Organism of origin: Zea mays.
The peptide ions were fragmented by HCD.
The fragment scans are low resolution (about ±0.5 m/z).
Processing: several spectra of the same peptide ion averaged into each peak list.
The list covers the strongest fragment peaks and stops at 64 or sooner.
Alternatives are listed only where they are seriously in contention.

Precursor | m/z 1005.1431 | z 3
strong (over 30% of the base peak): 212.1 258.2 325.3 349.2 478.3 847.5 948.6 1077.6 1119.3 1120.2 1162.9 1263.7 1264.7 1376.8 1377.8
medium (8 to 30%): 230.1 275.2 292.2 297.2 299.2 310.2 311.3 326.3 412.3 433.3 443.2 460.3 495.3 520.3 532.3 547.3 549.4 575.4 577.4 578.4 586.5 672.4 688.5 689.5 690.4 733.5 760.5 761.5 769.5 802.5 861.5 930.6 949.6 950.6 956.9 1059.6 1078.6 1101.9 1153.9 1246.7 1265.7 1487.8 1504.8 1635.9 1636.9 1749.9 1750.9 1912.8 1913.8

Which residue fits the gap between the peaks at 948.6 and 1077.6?
The distance between the peaks is 129.0, which fits the residue mass of glutamate (E), 129.0.

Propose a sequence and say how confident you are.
{"GYQEVLSPNIYNMQLWETSGHAANYK": 0.99}

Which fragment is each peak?
y2-H2O (292.2), y2 (310.2), b3 (349.2), b4-H2O (460.3), b4 (478.3), y4 (495.3), y5-NH3 or a5 (549.4), b5 (577.4), b5 isotope (578.4), b6-H2O (672.4), b6 (690.4), y7 (760.5), y7 isotope (761.5), y8 (847.5), y9-H2O (930.6), y9 (948.6), y9 isotope (949.6), y10-H2O (1059.6), y10 (1077.6), y10 isotope (1078.6), y19++ (1119.3), y20++ (1162.9), b11-H2O (1246.7), y11 (1263.7), y12 (1376.8), y12 isotope (1377.8), y13-NH3 (1487.8), y13 (1504.8), y14 (1635.9), y14 isotope (1636.9), y15 (1749.9)